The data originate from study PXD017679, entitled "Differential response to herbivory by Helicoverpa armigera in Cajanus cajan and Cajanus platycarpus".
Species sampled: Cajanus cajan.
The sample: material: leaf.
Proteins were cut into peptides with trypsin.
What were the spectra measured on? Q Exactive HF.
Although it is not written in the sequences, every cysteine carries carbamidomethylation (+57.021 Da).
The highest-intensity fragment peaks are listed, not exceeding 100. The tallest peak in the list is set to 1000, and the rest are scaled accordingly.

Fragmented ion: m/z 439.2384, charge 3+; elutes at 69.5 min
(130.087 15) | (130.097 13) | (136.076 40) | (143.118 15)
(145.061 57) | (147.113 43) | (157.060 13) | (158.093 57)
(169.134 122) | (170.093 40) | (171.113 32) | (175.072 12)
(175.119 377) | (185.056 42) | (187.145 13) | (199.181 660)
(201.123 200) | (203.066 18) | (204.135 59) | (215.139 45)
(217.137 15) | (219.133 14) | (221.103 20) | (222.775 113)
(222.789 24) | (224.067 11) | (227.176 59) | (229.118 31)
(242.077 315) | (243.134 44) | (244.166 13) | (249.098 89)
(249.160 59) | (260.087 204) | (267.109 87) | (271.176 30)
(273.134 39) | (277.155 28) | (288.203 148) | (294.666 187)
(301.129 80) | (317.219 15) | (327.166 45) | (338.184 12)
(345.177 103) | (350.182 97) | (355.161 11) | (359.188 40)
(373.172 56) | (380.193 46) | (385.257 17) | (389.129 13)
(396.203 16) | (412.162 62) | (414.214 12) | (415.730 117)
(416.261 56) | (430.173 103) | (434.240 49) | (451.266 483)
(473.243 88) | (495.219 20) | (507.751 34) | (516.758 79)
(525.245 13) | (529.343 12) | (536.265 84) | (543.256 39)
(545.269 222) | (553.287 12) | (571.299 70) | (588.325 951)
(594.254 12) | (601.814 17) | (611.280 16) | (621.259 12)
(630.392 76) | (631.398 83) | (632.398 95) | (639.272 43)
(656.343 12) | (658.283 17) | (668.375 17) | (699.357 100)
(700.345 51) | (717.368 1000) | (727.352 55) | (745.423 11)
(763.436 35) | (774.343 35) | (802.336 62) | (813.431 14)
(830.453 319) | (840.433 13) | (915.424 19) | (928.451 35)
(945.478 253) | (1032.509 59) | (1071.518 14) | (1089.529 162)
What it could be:
1. LIGSDIEHYIR - 99%
Mods: none; Molecular formula: C59H94N16O18; Calculated mass: 1314.6932 Da; Precursor error: +0.1 ppm; Bonds covered: 10 of 10; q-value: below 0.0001; Protein match: NAD(P)H-quinone oxidoreductase subunit M, chloroplastic (KK1_009211, A0A151TSI6); Protein positions: 168-178; Neutral mass: 1314.693 Da; Stretches of unproven order: none
Annotation:
m/z 175.119: y1 +R
m/z 288.203: y2 +I
m/z 451.266: y3 +Y
m/z 588.325: y4 +H
m/z 294.666: y4^2
m/z 717.368: y5 +E
m/z 359.188: y5^2
m/z 830.453: y6 +I
m/z 415.730: y6^2
m/z 945.478: y7 +D
m/z 473.243: y7^2
m/z 1032.509: y8 +S
m/z 516.758: y8^2
m/z 1089.529: y9 +G
m/z 545.269: y9^2
m/z 601.814: y10^2 +I
m/z 227.176: b2 +LI
m/z 571.299: b10^2
m/z 158.093: y1-NH3
m/z 271.176: y2-NH3
m/z 434.240: y3-NH3
m/z 699.357: y5-H2O
m/z 700.345: y5-NH3
m/z 350.182: y5-H2O^2
m/z 813.431: y6-NH3
m/z 928.451: y7-NH3
m/z 507.751: y8-H2O^2
m/z 1071.518: y9-H2O
m/z 536.265: y9-H2O^2
m/z 199.181: a2
m/z 143.118: IG-CO internal
m/z 145.061: GS internal
m/z 171.113: IG internal
m/z 175.072: SD-CO internal
m/z 185.056: SD-H2O internal
m/z 201.123: DI-CO internal
m/z 203.066: SD internal
m/z 215.139: IE-CO internal
m/z 229.118: DI internal
m/z 242.077: GSD-H2O internal
m/z 243.134: IE internal
m/z 249.098: EH-H2O internal
m/z 249.160: YI-CO internal
m/z 260.087: GSD internal
m/z 267.109: EH internal
m/z 273.134: HY-CO internal
m/z 277.155: YI internal
m/z 301.129: HY internal
m/z 373.172: IGSD internal
m/z 380.193: IEH internal
m/z 412.162: EHY-H2O internal
m/z 414.214: HYI internal
m/z 430.173: EHY internal
m/z 495.219: DIEH internal
m/z 543.256: IEHY internal
m/z 136.076: immonium Y